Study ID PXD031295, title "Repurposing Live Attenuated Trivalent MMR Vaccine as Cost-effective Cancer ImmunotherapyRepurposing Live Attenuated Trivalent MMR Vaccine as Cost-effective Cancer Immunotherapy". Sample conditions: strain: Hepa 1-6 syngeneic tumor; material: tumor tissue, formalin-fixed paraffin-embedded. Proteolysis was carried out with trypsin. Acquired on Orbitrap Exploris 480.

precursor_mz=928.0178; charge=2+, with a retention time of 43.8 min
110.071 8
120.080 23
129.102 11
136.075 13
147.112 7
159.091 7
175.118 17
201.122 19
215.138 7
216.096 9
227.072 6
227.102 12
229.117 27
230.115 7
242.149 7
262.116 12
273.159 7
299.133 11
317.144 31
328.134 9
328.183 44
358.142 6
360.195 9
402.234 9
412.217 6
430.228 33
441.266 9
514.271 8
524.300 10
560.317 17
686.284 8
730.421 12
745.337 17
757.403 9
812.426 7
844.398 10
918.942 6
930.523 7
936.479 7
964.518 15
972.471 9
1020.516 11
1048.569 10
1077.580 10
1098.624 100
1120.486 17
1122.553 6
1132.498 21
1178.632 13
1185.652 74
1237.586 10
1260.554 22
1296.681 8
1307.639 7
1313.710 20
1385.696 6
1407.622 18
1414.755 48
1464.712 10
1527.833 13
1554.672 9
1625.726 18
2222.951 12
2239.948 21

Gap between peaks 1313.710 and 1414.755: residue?
gap=101.045; residue=threonine (T); residue mass=101.048

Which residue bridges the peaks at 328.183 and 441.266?
Observed difference: 113.083. Matching residue: leucine or isoleucine (L/I). Residue mass: 113.084.

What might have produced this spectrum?
DIVLTQSPASLAVSLGQR
Probability correct: 0.99

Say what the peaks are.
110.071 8 unassigned
120.080 23 unassigned
129.102 11 unassigned
136.075 13 unassigned
147.112 7 unassigned
159.091 7 unassigned
175.118 17 y1
201.122 19 a2
215.138 7 int. LT
216.096 9 int. QS
227.072 6 unassigned
227.102 12 unassigned
229.117 27 b2
230.115 7 unassigned
242.149 7 unassigned
262.116 12 unassigned
273.159 7 unassigned
299.133 11 int. TQS-H2O
317.144 31 int. TQS
328.134 9 unassigned
328.183 44 b3
358.142 6 unassigned
360.195 9 y3
402.234 9 unassigned
412.217 6 unassigned
430.228 33 int. LTQS
441.266 9 b4
514.271 8 unassigned
524.300 10 b5-H2O
560.317 17 y5
686.284 8 unassigned
730.421 12 y7
745.337 17 unassigned
757.403 9 b7
812.426 7 unassigned
844.398 10 unassigned
918.942 6 unassigned
930.523 7 y9
936.479 7 unassigned
964.518 15 unassigned
972.471 9 unassigned
1020.516 11 unassigned
1048.569 10 unassigned
1077.580 10 unassigned
1098.624 100 y11
1120.486 17 unassigned
1122.553 6 unassigned
1132.498 21 unassigned
1178.632 13 b12-H2O
1185.652 74 y12
1237.586 10 unassigned
1260.554 22 unassigned
1296.681 8 y13-NH3
1307.639 7 unassigned
1313.710 20 y13
1385.696 6 unassigned
1407.622 18 unassigned
1414.755 48 y14
1464.712 10 unassigned
1527.833 13 y15
1554.672 9 unassigned
1625.726 18 unassigned
2222.951 12 unassigned
2239.948 21 unassigned

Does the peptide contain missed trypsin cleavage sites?
None present.